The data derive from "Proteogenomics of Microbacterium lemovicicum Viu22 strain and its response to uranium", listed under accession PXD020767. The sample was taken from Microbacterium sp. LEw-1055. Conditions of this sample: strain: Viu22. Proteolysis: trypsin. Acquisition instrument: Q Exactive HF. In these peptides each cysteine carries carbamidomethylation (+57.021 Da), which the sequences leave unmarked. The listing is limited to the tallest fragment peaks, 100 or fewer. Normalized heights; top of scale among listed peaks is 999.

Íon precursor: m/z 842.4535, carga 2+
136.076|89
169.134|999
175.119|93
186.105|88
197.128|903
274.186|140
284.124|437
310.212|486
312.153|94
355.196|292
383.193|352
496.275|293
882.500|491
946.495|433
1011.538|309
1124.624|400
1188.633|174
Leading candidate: ADPVILEPLM[+15.9949]SVEVR (confidence 90%)
Chemical formula: C74H126N18O24S | Calculated monoisotopic mass: 1682.8913 Da | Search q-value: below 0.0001 | Neutral mass: 1682.892 Da | Stretches of unproven order: A1-P3, L6-E7, P8-E13
Interpreted peaks: 175.12 y1 | 274.19 y2 | 284.12 b3 | 310.21 internal PVI | 312.15 internal DPV | 355.20 a4 | 383.19 b4 | 496.28 b5 | 882.50 y8-CH4SO | 946.50 y8 | 1011.54 y9-CH4SO | 1124.62 y10-CH4SO | 1188.63 y10